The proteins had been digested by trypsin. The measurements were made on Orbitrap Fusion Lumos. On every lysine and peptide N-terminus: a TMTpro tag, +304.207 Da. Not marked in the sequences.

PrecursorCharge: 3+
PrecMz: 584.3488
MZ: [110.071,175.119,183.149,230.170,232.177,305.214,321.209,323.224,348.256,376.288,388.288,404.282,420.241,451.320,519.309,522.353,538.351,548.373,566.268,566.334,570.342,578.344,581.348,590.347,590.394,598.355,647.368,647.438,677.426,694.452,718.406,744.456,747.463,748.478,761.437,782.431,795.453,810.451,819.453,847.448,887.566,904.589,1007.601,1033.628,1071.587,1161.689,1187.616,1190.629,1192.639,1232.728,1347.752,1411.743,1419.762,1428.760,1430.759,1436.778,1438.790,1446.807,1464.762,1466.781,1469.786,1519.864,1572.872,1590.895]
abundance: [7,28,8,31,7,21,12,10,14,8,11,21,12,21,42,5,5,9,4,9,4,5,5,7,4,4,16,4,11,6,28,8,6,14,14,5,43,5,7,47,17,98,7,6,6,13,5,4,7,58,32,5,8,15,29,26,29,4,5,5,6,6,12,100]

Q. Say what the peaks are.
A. 175.119 is y1 +R, 694.452 is y3 +SK, 904.589 is y5 +PI, 1033.628 is y6 +E, 1161.689 is y8 +GA, 581.348 is y8++, 1232.728 is y9 +A, 1347.752 is y10 +D, 404.282 is b1 +V, 519.309 is b2 +D, 590.347 is b3 +A, 647.368 is b4 +G, 718.406 is b5 +A, 847.448 is b6 +E, 590.394 is y2-NH3, 677.426 is y3-NH3, 887.566 is y5-NH3, 376.288 is a1, 819.453 is a6, 578.344 is prec-H2O+++, 305.214 is cleaved tag

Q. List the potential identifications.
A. VDAGAEPISKR
Posterior probability: 99%

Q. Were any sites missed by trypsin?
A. The count is 1, after K10.

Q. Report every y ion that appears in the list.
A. y1, y3, y5, y6, y8, y9 and y10.

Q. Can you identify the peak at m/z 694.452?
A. That peak, m/z 694.452, is y3: the last 3 residues (SKR), charge 1+.